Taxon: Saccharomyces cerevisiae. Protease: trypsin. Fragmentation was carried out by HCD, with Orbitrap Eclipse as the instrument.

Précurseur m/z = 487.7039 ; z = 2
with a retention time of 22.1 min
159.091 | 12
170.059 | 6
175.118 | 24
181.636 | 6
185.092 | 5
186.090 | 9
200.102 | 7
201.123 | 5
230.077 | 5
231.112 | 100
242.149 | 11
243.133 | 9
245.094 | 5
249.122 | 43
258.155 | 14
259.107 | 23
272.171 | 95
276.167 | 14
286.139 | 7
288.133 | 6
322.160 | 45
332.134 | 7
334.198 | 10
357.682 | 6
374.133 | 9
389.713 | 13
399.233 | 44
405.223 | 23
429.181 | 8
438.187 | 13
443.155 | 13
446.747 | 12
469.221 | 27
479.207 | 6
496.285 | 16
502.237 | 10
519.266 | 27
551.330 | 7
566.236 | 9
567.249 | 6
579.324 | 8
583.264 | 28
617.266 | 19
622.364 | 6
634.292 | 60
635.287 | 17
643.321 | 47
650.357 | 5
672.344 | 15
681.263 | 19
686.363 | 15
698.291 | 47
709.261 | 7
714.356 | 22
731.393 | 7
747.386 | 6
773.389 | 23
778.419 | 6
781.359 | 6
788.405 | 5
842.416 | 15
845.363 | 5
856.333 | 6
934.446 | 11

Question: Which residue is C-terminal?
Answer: R = arginine.

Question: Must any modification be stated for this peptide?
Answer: Yes; oxidation on M6.

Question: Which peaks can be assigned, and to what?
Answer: y5-CH4SO = 634.292, y5 = 698.291, a2 = 249.122, y4 = 583.264, y3 = 469.221, y4-CH4SO = 519.266, y1 = 175.118, b2-H2O = 259.107, y3-CH4SO = 405.223, y5-NH3 = 681.263, y2-CH4SO = 258.155, y4-NH3 = 566.236, b3-H2O = 374.133, y6-CH4SO = 781.359, y6 = 845.363

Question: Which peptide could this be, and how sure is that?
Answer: EFDNFM[+15.9949]R
How sure: high
Alternatives: none

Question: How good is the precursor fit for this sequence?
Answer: With a calculated m/z of 487.7055, the error comes to -3.2 ppm.